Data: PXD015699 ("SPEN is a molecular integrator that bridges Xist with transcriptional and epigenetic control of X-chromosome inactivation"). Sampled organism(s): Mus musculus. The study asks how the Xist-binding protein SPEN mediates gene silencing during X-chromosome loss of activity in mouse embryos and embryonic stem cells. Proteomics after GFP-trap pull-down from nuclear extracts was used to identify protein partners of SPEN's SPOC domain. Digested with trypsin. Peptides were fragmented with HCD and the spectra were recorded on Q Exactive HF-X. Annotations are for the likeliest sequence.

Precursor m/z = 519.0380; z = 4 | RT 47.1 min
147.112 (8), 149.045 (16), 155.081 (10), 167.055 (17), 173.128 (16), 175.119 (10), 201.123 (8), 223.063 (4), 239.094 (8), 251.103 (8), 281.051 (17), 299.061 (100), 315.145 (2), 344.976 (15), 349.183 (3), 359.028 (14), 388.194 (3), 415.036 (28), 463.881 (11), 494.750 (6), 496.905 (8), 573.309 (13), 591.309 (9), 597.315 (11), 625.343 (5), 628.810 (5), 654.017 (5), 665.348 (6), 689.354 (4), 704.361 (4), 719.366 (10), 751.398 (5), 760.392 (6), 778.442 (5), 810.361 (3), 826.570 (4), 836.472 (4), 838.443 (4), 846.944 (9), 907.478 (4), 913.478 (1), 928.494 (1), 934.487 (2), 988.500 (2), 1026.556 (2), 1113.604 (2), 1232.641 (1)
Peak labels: y1 +R = 175.119; y3 +SS = 349.183; y5 +LE = 591.309; y6 +Q = 719.366; y8 +SK = 934.487; y17^3+ = 654.017; b2 +LS = 201.123; y9-NH3 = 988.500; y16-NH3^2+ = 928.494; a2 = 173.128
Possible identities:
  LSLILRNEEASKQLESSR - 90%
PTMs: none
Theoretical neutral mass: 2072.1226 Da
Precursor mass error: +0.2 ppm
From protein: Fragile X messenger ribonucleoprotein 1 (Fmr1, P35922)